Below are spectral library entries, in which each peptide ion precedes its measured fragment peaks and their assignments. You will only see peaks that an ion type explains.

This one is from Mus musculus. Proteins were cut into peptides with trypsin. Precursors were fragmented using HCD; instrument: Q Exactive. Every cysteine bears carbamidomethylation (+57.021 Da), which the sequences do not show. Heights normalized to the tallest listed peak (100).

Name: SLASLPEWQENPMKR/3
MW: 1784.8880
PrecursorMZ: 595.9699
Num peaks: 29
159.077 3 int AS
159.091 7 imm. W
173.129 100 a2
175.119 18 y1
183.114 2 b2-H2O
183.151 2 int LP-CO
199.107 13 int PE-CO
201.123 44 b2
211.145 2 int LP
227.102 19 int PE
254.150 9 b3-H2O
272.160 3 b3
315.144 2 int WQ
341.181 2 b4-H2O
413.180 3 int PEW
531.308 14 y4
544.771 5 y8++
609.289 2 y9++
645.353 14 y5
657.819 24 y10++
670.282 2 int PEWQE
714.362 3 y11++
756.387 2 y6-H2O
774.393 15 y6
885.427 3 y7-NH3
902.451 16 y7
1088.531 24 y8
1217.578 10 y9
1314.627 19 y10
Estimated confidence: 0.99

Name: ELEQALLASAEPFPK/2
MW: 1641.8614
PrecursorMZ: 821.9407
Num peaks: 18
120.081 34 imm. F
129.102 47 y1-H2O
130.086 8 y1-NH3
147.113 36 y1
215.139 40 a2
225.123 11 b2-H2O
226.155 24 y2-H2O
243.133 28 b2
244.166 100 y2
354.165 9 b3-H2O
482.216 8 b4-H2O
488.288 73 y4
553.261 11 b5-H2O
688.368 20 y6
775.392 22 y7
846.435 46 y8
959.518 39 y9
1072.594 19 y10
Estimated confidence: 0.99

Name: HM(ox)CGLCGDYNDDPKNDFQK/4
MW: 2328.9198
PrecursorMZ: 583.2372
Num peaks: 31
120.081 51 imm. F
129.102 76 y1-H2O
130.087 33 y1-NH3
133.043 76 imm. C(cam)
136.076 97 imm. Y
147.113 42 y1
218.061 10 int CG
221.103 11 b2-CH4SO
223.070 28 b3++
226.156 30 int PK
230.078 9 int ND
251.582 8 b4++
258.146 10 y2-NH3
275.172 11 y2
285.102 37 b2
333.086 43 int CGD
365.092 11 int M(ox)CG
377.144 9 int NDF
393.140 9 int DYN
422.240 11 y3
438.154 10 b4-CH4SO
438.733 25 y7++
445.131 7 b3
455.225 14 int DPKN
502.152 100 b4
551.238 12 b5-CH4SO
587.239 11 a5
602.294 10 int PKNDF
615.233 53 b5
651.310 33 y5
876.458 82 y7
Estimated confidence: 0.99

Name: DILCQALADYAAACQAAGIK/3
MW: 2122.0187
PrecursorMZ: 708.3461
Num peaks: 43
129.102 4 y1-H2O
130.086 13 y1-NH3
133.043 16 imm. C(cam)
136.076 100 imm. Y
143.081 4 int AA
147.113 24 y1
157.133 3 int AL-CO
185.129 3 int AL
187.071 4 int AD
200.103 4 int QA
201.123 52 a2
207.113 3 int YA-CO
229.118 29 b2
235.108 4 int YA
251.102 10 int DY-CO
274.121 4 int LC
279.099 3 int DY
289.096 29 int CQ
300.157 4 int LAD
313.188 4 int QAL
317.219 19 y3
328.161 3 int QAAG
342.203 10 b3
350.133 4 int ADY
360.133 30 int CQA
374.195 4 y7++
388.255 18 y4
402.179 4 int LCQ
431.171 10 int AACQ
459.293 17 y5
473.218 14 int LCQA
570.324 9 y6-NH3
587.348 12 y6
684.298 3 b6-NH3
701.328 28 b6
747.382 43 y7
814.407 13 b7
818.419 38 y8
885.445 10 b8
889.458 41 y9
960.495 18 y10
1000.473 11 b9
1238.585 3 y12
Estimated confidence: 0.99